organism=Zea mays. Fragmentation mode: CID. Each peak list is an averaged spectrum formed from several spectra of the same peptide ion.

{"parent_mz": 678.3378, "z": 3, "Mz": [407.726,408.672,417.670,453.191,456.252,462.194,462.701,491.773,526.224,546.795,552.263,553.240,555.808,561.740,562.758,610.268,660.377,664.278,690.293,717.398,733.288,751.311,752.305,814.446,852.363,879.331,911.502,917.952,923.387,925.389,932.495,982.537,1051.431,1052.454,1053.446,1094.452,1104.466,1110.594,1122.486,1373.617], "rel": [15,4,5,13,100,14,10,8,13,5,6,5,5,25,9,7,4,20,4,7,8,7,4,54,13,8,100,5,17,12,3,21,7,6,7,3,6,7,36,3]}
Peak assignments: 660.377 (y5); 717.398 (y6 +G); 814.446 (y7 +P); 407.726 (y7^2+); 911.502 (y8 +P); 456.252 (y8^2+); 982.537 (y9 +A); 491.773 (y9^2+); 1110.594 (y10 +Q); 555.808 (y10^2+); 664.278 (b6); 751.311 (b7 +S); 852.363 (b8 +T); 923.387 (b9 +A); 462.194 (b9^2+); 1051.431 (b10 +Q); 526.224 (b10^2+); 1122.486 (b11 +A); 561.740 (b11^2+); 610.268 (b12^2+ +P); 1373.617 (b14 +PG); 733.288 (b7-H2O); 417.670 (b8-H2O^2+); 453.191 (b9-H2O^2+); 1104.466 (b11-H2O); 553.240 (b11-NH3^2+); 462.701 (b9^2+ 13C); 752.305 (b7 13C)
Best candidate: DHGPAWSTAQAPPGPLQFR
Probability: 0.99
Other candidates: none found
Modifications: none | Monoisotopic mass: 2031.9915 Da | Share of listed intensity explained: 88% | Residues whose order the peaks leave open: D1-W6, P15-R19